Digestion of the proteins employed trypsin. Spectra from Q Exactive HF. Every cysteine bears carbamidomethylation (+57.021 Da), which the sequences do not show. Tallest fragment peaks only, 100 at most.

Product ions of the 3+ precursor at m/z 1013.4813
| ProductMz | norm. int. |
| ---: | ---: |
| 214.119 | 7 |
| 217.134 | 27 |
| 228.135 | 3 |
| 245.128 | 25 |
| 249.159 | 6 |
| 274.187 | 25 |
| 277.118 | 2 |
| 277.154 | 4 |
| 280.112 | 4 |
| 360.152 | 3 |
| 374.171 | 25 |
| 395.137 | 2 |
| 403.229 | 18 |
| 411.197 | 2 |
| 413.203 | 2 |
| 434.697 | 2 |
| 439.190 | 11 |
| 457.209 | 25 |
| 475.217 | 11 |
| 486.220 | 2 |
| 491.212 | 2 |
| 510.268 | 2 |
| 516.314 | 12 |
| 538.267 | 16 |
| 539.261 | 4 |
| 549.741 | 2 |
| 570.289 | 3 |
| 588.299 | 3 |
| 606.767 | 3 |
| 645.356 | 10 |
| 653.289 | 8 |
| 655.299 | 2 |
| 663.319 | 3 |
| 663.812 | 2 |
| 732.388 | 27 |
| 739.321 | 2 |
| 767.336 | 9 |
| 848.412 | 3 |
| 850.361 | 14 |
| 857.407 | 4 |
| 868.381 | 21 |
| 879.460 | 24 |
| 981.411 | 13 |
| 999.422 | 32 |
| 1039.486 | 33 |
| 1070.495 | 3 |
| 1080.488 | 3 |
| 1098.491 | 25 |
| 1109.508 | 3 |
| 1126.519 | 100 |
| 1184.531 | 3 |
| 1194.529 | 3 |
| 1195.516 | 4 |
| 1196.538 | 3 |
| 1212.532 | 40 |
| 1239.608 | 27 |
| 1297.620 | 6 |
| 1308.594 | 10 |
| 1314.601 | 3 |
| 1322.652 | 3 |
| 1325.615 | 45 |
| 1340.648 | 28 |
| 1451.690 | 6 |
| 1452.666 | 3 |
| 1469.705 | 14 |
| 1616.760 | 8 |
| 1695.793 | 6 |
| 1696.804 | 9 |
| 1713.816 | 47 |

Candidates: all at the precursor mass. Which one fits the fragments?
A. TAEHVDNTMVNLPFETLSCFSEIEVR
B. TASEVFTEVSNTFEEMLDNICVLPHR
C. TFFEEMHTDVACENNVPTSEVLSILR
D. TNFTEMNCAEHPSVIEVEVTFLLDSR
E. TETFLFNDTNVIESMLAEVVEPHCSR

A

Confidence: 0.99
Explained peaks: 274.187 [y2], 403.229 [y3], 516.314 [y4], 645.356 [y5], 732.388 [y6], 879.460 [y7], 1039.486 [y8], 1126.519 [y9], 1239.608 [y10], 1340.648 [y11], 1469.705 [y12], 1616.760 [y13], 1713.816 [y14], 857.407 [y14^2], 439.190 [b4], 538.267 [b5], 653.289 [b6], 767.336 [b7], 868.381 [b8], 434.697 [b8^2], 999.422 [b9], 1098.491 [b10], 549.741 [b10^2], 1212.532 [b11], 606.767 [b11^2], 1325.615 [b12], 663.319 [b12^2], 1080.488 [b19^2], 1322.652 [y11-H2O], 1451.690 [y12-H2O], 1452.666 [y12-NH3], 1695.793 [y14-H2O], 1696.804 [y14-NH3], 848.412 [y14-H2O^2], 850.361 [b8-H2O], 981.411 [b9-H2O], 491.212 [b9-H2O^2], 1194.529 [b11-H2O], 1195.516 [b11-NH3], 1308.594 [b12-NH3], 411.197 [a4], 510.268 [a5], 1070.495 [a10], 1184.531 [a11], 1297.620 [a12], 214.119 [int. VN], 217.134 [int. PF-CO], 228.135 [int. NL], 245.128 [int. PF], 277.118 [int. FE], 374.171 [int. PFE], 395.137 [int. SCF], 475.217 [int. PFET], 588.299 [int. PFETL]